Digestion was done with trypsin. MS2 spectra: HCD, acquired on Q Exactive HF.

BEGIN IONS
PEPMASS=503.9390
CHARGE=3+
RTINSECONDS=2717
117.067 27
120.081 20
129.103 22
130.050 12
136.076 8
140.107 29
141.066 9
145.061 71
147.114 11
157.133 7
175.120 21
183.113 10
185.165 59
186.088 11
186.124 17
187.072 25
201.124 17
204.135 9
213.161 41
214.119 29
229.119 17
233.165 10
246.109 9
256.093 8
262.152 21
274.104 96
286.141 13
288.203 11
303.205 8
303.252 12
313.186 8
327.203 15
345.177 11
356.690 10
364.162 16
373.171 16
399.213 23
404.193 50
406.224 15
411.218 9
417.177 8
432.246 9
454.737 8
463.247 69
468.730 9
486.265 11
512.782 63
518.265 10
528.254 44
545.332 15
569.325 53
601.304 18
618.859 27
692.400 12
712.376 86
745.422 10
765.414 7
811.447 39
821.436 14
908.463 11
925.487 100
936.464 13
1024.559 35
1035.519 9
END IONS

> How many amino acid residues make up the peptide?
Peptide length = 13 residues.

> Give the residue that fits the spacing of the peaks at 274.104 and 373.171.
It works out to 99.067, which fits valine (V) (residue mass 99.068).

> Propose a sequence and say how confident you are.
SGEVLVNVK(+56.03)EHSR
Certainty: strong
Alternative assignments: n/a

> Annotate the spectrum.
925.487 [y7], 274.104 [b3], 712.376 [y5], 145.061 [b2], 463.247 [y7^2], 512.782 [y8^2], 185.165 [int. VL-CO], 569.325 [y9^2], 528.254 [y4], 213.161 [int. VL], 811.447 [y6], 1024.559 [y8], 214.119 [int. VN], 117.067 [a2], 618.859 [y10^2], 187.072 [int. GE], 399.213 [y3], 262.152 [y2], 175.120 [y1], 186.124 [int. VN-CO], 201.124 [int. EV-CO], 229.119 [int. EV], 373.171 [b4], 327.203 [int. LVN], 406.224 [y6^2], 286.141 [int. GEV], 908.463 [y7-NH3], 345.177 [a4], 356.690 [y5^2], 246.109 [a3], 256.093 [b3-H2O], 454.737 [y7-NH3^2], 313.186 [int. VNV]

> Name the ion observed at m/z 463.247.
The peak at m/z 463.247 is assigned to y7^2, which represents the last 7 residues (NVKEHSR), charge 2+.

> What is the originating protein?
Eukaryotic translation initiation factor 3 subunit I (EIF3I, Q13347), residues 177 to 189.

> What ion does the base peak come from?
mz=925.487; ion=y7; description=the last 7 residues (NVKEHSR), charge 1+